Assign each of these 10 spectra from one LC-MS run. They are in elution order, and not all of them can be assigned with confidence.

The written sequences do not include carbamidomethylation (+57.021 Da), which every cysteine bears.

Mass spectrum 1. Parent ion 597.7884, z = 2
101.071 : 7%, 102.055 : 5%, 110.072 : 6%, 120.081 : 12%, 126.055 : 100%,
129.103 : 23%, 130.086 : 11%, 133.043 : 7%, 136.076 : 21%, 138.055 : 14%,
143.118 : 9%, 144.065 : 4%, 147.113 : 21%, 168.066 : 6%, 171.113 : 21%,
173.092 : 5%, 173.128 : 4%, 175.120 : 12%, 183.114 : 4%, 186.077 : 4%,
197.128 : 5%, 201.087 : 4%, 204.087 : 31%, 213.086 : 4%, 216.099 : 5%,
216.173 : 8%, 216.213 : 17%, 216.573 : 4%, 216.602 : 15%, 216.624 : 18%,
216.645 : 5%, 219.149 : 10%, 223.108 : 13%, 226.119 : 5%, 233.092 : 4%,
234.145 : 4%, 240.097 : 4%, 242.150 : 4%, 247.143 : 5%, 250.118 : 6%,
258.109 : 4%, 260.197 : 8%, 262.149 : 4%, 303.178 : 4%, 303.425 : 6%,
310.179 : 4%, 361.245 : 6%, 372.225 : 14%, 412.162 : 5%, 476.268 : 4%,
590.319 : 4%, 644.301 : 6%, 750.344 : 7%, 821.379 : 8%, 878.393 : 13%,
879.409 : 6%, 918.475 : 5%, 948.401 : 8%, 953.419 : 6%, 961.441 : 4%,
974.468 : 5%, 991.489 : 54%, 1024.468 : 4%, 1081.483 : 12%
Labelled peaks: 129.10 [y1-H2O], 130.09 [y1-NH3], 133.04 [imm. C(cam)], 143.12 [a2], 147.11 [y1], 171.11 [b2], 242.15 [b3], 260.20 [y2], 361.25 [y3], 476.27 [y4], 953.42 [y6], 1024.47 [y7], 1081.48 [y8]
Putative peptide: LGACN[HexNAc]DTLK
Match probability: 80%
Runners-up: something else (confidence 20%)
Observed mass: 1193.562 Da

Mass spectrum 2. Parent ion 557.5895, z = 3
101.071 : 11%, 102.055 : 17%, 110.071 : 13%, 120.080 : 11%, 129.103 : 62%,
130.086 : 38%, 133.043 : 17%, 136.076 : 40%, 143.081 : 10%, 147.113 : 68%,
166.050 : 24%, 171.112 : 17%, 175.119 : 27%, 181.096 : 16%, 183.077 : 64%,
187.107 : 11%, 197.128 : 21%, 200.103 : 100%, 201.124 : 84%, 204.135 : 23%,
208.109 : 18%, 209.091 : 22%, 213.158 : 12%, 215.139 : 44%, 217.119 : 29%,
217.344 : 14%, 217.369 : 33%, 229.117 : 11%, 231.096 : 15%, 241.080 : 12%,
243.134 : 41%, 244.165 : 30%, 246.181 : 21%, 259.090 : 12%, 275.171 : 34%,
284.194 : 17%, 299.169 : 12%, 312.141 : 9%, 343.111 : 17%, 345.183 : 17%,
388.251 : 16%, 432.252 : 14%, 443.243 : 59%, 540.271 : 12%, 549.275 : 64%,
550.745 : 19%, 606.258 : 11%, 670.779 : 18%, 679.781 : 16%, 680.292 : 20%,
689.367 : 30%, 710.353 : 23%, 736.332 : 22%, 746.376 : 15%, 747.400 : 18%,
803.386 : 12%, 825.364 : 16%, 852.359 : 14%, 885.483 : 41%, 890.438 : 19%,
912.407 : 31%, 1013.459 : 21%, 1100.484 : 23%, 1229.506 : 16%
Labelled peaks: none
Putative peptide: no peptide assigned
Observed mass: 1669.747 Da

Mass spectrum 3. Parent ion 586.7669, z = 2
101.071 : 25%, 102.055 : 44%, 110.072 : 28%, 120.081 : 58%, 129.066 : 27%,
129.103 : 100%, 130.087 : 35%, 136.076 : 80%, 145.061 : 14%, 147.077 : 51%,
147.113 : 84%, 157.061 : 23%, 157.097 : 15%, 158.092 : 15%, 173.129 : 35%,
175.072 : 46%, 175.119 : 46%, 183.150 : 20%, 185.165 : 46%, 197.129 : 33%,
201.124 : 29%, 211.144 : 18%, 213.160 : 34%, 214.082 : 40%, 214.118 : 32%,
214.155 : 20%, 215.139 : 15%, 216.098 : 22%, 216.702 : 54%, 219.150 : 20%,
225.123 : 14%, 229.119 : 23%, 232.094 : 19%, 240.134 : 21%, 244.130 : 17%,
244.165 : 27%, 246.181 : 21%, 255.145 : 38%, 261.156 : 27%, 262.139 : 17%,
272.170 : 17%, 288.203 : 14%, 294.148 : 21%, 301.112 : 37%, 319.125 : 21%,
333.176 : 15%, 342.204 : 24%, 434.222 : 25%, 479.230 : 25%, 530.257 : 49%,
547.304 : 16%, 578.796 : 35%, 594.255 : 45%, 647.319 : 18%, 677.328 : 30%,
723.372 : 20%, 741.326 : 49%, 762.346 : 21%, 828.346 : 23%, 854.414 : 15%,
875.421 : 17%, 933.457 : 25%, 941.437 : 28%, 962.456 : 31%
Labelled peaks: 120.08 [imm. F], 129.10 [y1-H2O], 130.09 [y1-NH3], 147.08 [a2], 147.11 [y1], 157.06 [b2-H2O], 175.07 [b2], 214.08 [b3-H2O], 232.09 [b3], 294.15 [y2], 301.11 [b4-H2O], 319.13 [b4], 479.23 [y4], 530.26 [y5-CH4SO], 594.26 [y5], 677.33 [y6-CH4SO], 741.33 [y6], 854.41 [y7], 941.44 [y8]
Putative peptide: SSGSLFN[Deamidated]NAM[Oxidation]K
Match probability: 95%
Molecular formula: C48H77N13O19S | Theoretical neutral mass: 1171.5179 Da | Share of listed intensity explained: 40% | Cleavages seen: 8 of 10 | Observed mass: 1171.519 Da

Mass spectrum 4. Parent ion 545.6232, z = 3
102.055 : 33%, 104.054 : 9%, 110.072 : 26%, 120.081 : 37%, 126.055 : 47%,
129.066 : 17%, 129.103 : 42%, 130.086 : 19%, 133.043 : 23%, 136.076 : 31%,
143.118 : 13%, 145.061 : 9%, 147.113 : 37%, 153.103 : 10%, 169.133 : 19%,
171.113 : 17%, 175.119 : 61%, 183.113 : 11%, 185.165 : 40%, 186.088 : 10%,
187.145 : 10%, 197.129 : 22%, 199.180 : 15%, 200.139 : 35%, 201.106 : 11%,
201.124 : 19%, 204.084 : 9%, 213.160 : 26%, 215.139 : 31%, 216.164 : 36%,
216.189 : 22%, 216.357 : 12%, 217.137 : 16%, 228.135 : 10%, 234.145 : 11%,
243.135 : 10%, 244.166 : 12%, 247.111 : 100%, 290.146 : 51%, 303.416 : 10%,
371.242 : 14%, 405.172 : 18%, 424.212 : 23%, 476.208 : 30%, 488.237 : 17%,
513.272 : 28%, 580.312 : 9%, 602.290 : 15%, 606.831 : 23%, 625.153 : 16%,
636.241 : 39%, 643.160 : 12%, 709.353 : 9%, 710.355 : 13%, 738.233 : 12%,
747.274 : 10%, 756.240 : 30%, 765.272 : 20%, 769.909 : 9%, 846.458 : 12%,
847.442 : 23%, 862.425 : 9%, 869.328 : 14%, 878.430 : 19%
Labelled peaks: none
Putative peptide: not identified
Observed mass: 1633.848 Da

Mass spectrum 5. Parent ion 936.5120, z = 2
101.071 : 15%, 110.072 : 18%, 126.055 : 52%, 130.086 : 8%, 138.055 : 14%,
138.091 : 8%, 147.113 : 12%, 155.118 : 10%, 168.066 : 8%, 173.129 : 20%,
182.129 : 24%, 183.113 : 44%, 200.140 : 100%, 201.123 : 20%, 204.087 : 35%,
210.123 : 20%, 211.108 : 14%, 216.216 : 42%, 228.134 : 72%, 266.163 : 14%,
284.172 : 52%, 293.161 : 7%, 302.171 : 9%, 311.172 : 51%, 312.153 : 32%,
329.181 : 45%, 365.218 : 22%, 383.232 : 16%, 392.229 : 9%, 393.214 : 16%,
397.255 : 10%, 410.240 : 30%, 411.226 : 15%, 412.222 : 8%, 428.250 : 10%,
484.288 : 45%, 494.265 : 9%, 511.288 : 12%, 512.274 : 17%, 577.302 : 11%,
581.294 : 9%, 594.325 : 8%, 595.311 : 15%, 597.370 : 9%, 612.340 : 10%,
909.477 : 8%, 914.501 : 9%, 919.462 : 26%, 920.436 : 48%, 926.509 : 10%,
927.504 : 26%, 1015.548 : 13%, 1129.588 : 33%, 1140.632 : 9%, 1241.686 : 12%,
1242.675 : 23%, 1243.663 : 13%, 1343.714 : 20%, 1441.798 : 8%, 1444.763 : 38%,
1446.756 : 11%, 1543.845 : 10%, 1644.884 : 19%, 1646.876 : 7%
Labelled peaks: 101.07 [a1], 110.07 [imm. H], 130.09 [y1-NH3], 147.11 [y1], 173.13 [internal VT-CO], 183.11 [internal VT-H2O], 200.14 [a2], 201.12 [internal VT], 210.12 [b2-H2O], 211.11 [b2-NH3], 228.13 [b2], 266.16 [y2-H2O], 284.17 [y2], 302.17 [internal TVT], 311.17 [b3-H2O], 312.15 [b3-NH3], 329.18 [b3], 397.26 [y3], 410.24 [b4-H2O], 411.23 [b4-NH3], 428.25 [b4], 484.29 [y4], 511.29 [b5-H2O], 512.27 [b5-NH3], 597.37 [y5], 612.34 [b6-H2O], 914.50 [y6], 927.50 [precursor-H2O 2+], 1015.55 [y7], 1129.59 [y8], 1242.68 [y9], 1343.71 [y10], 1444.76 [y11], 1543.85 [y12], 1644.88 [y13]
Putative peptide: QVTVTTLNTN[HexNAc]ISIHK
Match probability: 85%
Runners-up: something else (confidence 15%)
Molecular formula: C80H138N22O29 | Theoretical neutral mass: 1871.0000 Da | Share of listed intensity explained: 65% | Cleavages seen: 13 of 14 | Protein match: Mucin-2 (Fcgbp, E9Q9C6) | Observed mass: 1871.009 Da

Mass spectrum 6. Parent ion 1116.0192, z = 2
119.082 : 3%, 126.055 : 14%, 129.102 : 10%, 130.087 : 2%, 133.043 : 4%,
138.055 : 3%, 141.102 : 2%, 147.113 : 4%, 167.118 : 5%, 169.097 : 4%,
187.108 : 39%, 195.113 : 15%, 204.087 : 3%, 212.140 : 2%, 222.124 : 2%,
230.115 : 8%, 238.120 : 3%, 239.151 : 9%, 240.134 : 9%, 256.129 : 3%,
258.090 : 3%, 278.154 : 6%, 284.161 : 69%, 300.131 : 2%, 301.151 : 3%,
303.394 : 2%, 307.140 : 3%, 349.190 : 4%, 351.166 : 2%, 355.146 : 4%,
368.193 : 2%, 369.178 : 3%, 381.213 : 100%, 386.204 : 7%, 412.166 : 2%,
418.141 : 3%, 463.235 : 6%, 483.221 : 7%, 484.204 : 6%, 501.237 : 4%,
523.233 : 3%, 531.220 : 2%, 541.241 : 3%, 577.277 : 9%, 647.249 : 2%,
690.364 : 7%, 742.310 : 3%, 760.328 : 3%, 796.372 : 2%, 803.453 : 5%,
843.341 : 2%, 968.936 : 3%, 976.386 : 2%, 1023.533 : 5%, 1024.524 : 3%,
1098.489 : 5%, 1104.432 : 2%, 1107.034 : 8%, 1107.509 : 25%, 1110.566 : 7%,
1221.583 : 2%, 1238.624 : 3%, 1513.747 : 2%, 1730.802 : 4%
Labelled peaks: 129.10 [y1-H2O], 130.09 [y1-NH3], 133.04 [imm. C(cam)], 147.11 [y1], 239.15 [b2-H2O], 240.13 [b2-NH3], 278.15 [y2], 300.13 [internal NNA], 349.19 [y3], 368.19 [b3-H2O], 369.18 [b3-NH3], 386.20 [b3], 463.24 [y4], 483.22 [b4-H2O], 484.20 [b4-NH3], 501.24 [b4], 577.28 [y5], 690.36 [y6], 803.45 [y7], 968.94 [b17-NH3 2+], 976.39 [b8-NH3], 1023.53 [y9], 1104.43 [b9-NH3], 1107.51 [precursor-NH3 2+], 1110.57 [y10], 1221.58 [y11-NH3], 1238.62 [y11], 1513.75 [y13], 1730.80 [y15]
Putative peptide: QKEN[Deamidated]GCFQQSGYLLNNAMK
Match probability: 99%
Molecular formula: C94H147N27O32S2 | Theoretical neutral mass: 2230.0147 Da | Share of listed intensity explained: 33% | Cleavages seen: 13 of 18 | Protein match: Pregnancy zone protein (Pzp, Q61838) | Observed mass: 2230.024 Da

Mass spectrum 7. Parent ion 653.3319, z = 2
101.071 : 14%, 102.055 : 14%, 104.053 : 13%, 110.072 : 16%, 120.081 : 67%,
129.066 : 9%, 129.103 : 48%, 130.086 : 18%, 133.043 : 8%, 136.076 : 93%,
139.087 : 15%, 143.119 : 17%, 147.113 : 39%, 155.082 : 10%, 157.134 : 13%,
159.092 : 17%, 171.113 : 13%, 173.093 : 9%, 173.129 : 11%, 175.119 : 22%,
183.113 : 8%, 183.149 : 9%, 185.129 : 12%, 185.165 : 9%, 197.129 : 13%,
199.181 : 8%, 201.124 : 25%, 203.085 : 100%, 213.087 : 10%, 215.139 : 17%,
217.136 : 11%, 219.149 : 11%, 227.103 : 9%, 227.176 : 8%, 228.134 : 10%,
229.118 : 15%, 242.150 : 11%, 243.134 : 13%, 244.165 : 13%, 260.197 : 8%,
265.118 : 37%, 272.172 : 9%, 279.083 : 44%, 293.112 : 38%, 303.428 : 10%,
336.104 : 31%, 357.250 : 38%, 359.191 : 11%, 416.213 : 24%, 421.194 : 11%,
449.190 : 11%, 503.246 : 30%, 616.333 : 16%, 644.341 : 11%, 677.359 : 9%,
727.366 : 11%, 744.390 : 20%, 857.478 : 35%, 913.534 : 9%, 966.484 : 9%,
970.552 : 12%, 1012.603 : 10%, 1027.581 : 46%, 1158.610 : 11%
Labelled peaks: 101.07 [imm. Q], 104.05 [imm. M], 129.10 [y1-H2O], 130.09 [y1-NH3], 147.11 [y1], 279.08 [b2], 336.10 [b3], 359.19 [y3], 416.21 [y4], 421.19 [a4], 449.19 [b4], 503.25 [y5], 616.33 [y6], 727.37 [y7-NH3], 744.39 [y7], 857.48 [y8], 970.55 [y9], 1027.58 [y10], 1158.61 [y11]
Putative peptide: M[Oxidation]MGLLQLSGPDK
Match probability: 70%
Runners-up: MM[Oxidation]GLLQLSGPDK (confidence 30%)
The peaks do not settle the modification site.
Protein match: Inter alpha-trypsin inhibitor, heavy chain 4 (Itih4, A6X935) | Observed mass: 1304.649 Da

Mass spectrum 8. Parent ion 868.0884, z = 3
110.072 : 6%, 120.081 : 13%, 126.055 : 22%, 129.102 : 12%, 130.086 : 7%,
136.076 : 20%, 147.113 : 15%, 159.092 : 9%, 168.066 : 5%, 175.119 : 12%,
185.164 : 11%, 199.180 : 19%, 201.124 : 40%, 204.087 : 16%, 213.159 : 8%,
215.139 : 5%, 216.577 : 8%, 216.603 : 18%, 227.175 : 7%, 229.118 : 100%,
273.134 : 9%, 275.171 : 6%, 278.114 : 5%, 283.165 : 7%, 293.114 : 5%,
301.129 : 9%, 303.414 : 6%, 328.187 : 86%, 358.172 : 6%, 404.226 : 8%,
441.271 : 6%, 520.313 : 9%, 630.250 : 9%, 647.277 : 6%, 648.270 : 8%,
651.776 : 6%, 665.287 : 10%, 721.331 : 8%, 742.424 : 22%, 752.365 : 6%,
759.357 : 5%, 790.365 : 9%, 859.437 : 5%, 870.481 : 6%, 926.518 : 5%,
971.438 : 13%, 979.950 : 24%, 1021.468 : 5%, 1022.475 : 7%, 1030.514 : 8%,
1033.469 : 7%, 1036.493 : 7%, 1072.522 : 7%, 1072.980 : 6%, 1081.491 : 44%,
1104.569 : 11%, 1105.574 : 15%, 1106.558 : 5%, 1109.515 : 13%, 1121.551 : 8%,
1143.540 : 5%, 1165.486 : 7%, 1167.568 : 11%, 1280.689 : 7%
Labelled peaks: 110.07 [imm. H], 136.08 [imm. Y], 159.09 [imm. W], 175.12 [y1], 185.16 [internal LV-CO], 201.12 [a2], 213.16 [internal LV], 215.14 [internal IT], 229.12 [b2], 273.13 [internal YH-CO], 301.13 [internal YH], 328.19 [b3], 404.23 [y3], 441.27 [b4], 520.31 [b5-H2O], 742.42 [y6], 870.48 [y7], 1030.51 [y8], 1072.98 [y16-NH3 2+], 1081.49 [y16 2+], 1167.57 [y9]
Putative peptide: DLVIPGWN[HexNAc]SSYHCQPQITQR
Match probability: 25%
Runners-up: DLVIPGWNSS[HexNAc]YHCQPQITQR (confidence 5%); DLVIPGWNS[HexNAc]SYHCQPQITQR (confidence 5%); something else (confidence 65%)
The peaks do not settle the modification site.
Observed mass: 2601.243 Da

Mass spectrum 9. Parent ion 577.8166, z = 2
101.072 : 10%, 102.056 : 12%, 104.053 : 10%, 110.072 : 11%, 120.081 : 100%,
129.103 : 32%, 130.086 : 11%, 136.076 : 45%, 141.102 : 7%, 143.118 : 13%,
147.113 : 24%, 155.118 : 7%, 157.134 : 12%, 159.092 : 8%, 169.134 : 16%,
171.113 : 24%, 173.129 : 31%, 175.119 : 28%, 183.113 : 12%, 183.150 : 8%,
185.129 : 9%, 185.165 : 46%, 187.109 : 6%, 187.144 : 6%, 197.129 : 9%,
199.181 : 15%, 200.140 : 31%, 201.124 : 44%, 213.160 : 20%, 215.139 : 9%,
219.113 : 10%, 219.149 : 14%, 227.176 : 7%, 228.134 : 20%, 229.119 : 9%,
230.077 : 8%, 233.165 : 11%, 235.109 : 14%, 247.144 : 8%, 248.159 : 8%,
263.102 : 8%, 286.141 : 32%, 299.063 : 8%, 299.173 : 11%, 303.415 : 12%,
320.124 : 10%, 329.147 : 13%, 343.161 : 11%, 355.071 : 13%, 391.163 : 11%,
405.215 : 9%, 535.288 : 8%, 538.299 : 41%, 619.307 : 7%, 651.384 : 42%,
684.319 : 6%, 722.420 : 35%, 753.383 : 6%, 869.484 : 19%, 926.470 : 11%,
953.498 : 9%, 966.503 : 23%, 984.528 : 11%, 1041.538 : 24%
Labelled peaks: 120.08 [imm. F], 136.08 [imm. Y], 143.12 [a2], 171.11 [b2], 175.12 [y1], 286.14 [b3], 320.12 [internal GDF], 391.16 [internal GDFA], 538.30 [y4], 651.38 [y5], 722.42 [y6], 869.48 [y7], 966.50 [y8-H2O], 1041.54 [y9]
Putative peptide: LGDFAISLYR
Match probability: 99%
Molecular formula: C54H83N13O15 | Theoretical neutral mass: 1153.6132 Da | Share of listed intensity explained: 41% | Cleavages seen: 7 of 9 | Observed mass: 1153.619 Da | Specificity: one end was not made by the enzyme

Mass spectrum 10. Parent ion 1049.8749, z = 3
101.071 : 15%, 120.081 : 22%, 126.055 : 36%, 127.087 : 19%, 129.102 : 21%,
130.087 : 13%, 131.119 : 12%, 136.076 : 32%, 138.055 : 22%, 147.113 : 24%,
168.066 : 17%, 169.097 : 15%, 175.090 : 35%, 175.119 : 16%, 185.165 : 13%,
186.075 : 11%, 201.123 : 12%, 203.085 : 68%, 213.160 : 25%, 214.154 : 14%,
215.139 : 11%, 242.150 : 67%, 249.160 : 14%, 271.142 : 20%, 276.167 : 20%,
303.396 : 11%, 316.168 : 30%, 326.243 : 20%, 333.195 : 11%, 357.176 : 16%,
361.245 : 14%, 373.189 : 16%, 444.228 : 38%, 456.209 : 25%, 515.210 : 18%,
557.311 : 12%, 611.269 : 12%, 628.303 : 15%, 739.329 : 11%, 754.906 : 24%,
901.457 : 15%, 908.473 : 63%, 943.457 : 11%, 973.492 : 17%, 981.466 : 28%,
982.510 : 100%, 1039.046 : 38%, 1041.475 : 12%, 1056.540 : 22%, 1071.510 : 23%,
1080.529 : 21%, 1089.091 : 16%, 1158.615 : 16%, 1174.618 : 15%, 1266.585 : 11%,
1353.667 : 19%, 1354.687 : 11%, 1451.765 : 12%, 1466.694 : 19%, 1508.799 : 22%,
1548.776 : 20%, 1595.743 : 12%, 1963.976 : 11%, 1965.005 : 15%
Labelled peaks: 101.07 [imm. Q], 120.08 [imm. F], 129.10 [y1-H2O], 130.09 [y1-NH3], 147.11 [y1], 169.10 [internal PA], 175.09 [a2], 185.17 [internal VL-CO], 203.09 [b2], 213.16 [internal VL], 214.15 [internal LQ-CO], 215.14 [internal TL], 242.15 [internal LQ], 316.17 [b3], 357.18 [internal QLD], 361.25 [y3], 373.19 [internal MLQ], 444.23 [b4], 456.21 [internal PAATN[Deamidated]], 557.31 [b5], 754.91 [y14 2+], 908.47 [y8], 973.49 [y19-H2O 2+], 982.51 [y19 2+], 1039.05 [y20 2+], 1071.51 [b10], 1158.62 [y10], 1451.77 [y13], 1508.80 [y14]
Putative peptide: AMLQLDEGNVLPAATN[Deamidated]GPPVHLPSESFTLK
Match probability: 80%
Runners-up: something else (confidence 20%)
Observed mass: 3146.603 Da

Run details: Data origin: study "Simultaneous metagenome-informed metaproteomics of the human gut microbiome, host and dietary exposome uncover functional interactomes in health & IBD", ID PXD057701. The study's record names Homo sapiens and Mus musculus. Metagenome-informed metaproteomics of stool and mucosa was used to profile host, dietary and microbial proteins together in mice and humans under colonization, diet changes, antibiotic perturbation and inflammation. These runs are mouse stool samples taken at different days of an antibiotic (ampicillin) perturbation. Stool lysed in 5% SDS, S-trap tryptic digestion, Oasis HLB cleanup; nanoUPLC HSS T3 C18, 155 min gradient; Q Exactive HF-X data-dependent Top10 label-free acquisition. Proteolysis was carried out with trypsin. Spectra were acquired by HCD fragmentation.